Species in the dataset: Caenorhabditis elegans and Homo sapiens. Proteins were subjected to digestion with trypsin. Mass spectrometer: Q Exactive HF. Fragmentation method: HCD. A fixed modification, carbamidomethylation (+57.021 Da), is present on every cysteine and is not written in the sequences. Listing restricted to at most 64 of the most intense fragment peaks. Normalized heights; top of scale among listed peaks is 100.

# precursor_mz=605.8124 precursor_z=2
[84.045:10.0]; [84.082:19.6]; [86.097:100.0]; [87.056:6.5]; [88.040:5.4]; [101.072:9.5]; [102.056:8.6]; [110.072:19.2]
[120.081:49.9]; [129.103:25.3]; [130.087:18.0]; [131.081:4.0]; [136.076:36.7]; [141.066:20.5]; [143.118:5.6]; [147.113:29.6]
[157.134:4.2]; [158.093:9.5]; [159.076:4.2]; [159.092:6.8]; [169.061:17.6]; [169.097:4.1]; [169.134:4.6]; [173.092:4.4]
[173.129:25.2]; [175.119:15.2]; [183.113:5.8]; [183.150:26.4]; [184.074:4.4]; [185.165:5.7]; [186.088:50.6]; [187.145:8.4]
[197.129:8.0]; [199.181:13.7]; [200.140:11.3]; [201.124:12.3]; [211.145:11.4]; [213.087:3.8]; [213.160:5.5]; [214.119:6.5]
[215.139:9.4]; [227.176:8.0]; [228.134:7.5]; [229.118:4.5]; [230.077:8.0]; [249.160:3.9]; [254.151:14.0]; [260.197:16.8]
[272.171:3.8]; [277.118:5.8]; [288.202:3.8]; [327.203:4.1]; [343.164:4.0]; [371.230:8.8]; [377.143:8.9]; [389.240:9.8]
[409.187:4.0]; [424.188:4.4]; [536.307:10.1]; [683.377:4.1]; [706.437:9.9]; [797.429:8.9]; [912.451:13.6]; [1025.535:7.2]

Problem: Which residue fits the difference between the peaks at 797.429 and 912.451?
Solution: Taking the difference yields 115.022, in agreement with aspartate (D), residue mass 115.027.

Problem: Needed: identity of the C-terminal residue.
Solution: K (lysine).

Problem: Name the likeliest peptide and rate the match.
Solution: ANLDNFFELK
Certainty: very strong, 99%

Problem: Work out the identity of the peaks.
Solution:
| m/z | ion |
|---|---|
| 147.11 | y1 |
| 260.20 | y2 |
| 389.24 | y3 |
| 536.31 | y4 |
| 683.38 | y5 |
| 797.43 | y6 |
| 912.45 | y7 |
| 1025.54 | y8 |
| 186.09 | b2 |
| 129.10 | y1-H2O |
| 130.09 | y1-NH3 |
| 371.23 | y3-H2O |
| 169.06 | b2-NH3 |
| 158.09 | a2 |
| 200.14 | internal NL-CO |
| 201.12 | internal LD-CO |
| 228.13 | internal NL |
| 229.12 | internal LD |
| 230.08 | internal DN |
| 277.12 | internal FE |
| 343.16 | internal NLD |
| 377.14 | internal DNF |
| 409.19 | internal NFF |
| 424.19 | internal FFE |
| 84.05 | imm E-H2O |
| 84.08 | imm K-NH3 |
| 86.10 | imm L/I |
| 87.06 | imm N |
| 88.04 | imm D |
| 102.06 | imm E |
| 120.08 | imm F |

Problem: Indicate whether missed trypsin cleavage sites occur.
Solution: Zero.

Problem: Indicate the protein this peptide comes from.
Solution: Ankyrin repeat-containing protein F37A4.4 (F37A4.4, P41882, Caenorhabditis elegans), residues 546 to 555.